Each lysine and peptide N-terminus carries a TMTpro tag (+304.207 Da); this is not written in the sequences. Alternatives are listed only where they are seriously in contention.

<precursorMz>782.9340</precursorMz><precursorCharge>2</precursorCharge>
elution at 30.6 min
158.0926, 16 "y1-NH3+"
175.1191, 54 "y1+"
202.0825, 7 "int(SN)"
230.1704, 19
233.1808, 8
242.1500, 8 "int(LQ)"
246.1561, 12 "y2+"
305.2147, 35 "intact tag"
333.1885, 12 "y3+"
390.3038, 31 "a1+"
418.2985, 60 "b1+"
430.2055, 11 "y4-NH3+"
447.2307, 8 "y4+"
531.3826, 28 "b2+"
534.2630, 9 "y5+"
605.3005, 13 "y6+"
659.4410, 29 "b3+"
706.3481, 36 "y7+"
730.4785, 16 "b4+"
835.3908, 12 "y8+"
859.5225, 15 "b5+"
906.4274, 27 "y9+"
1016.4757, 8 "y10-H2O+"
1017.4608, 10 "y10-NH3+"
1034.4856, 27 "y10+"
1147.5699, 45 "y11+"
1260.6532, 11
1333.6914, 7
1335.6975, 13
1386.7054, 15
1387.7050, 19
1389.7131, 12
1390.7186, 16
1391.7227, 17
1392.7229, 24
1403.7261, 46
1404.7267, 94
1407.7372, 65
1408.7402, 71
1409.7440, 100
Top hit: LLQAETASNSAR, secure, 99%
Mods: only the fixed ones; Chemical formula: C59[13C]7H114N18[15N]2O23; Error: -0.4 ppm; Share of listed intensity explained: 50%; Bond coverage: 11 of 11; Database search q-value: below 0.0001; Protein match: Nuclear mitotic apparatus protein 1 (NUMA1, Q14980); Neutral mass: 1563.853 Da; Order taken from the database: none

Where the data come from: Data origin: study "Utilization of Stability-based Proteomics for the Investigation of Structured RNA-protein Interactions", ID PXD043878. Species sampled: Homo sapiens. Sample details: strain: LNCaP; material: nuclear lysate. Digestion protease: trypsin. How were the spectra acquired? On Orbitrap Exploris 480, using HCD.